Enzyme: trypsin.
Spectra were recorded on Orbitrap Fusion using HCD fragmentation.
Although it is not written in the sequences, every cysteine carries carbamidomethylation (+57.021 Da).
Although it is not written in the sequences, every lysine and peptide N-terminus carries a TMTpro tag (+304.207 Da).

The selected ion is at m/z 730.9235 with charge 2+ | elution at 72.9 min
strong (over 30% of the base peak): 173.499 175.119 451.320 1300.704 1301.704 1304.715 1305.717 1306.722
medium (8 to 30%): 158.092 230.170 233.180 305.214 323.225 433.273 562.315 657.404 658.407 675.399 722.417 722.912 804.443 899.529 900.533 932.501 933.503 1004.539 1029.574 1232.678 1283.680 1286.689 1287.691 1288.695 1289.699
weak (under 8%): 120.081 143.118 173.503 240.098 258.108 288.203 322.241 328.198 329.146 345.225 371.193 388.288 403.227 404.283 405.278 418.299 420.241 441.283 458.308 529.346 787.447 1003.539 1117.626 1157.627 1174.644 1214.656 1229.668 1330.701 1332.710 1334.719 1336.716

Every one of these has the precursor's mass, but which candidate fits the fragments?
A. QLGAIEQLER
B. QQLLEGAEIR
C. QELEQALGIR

The answer is C.

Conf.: 0.99
Labelled peaks: {"y1": 175.119, "y2": 288.203, "y3": 345.225, "y4": 458.308, "y5": 529.346, "y6": 657.404, "y8": 899.529, "b1": 433.273, "b2": 562.315, "b3": 675.399, "b4": 804.443, "b5": 932.501, "b6": 1003.539, "y1-NH3": 158.092, "y3-NH3": 328.198, "y4-NH3": 441.283, "a1": 405.278, "precursor-NH3 2+": 722.417, "int(EQA)": 329.146, "int(LEQ)": 371.193, "whole tag": 305.214, "b5 iso1": 933.503}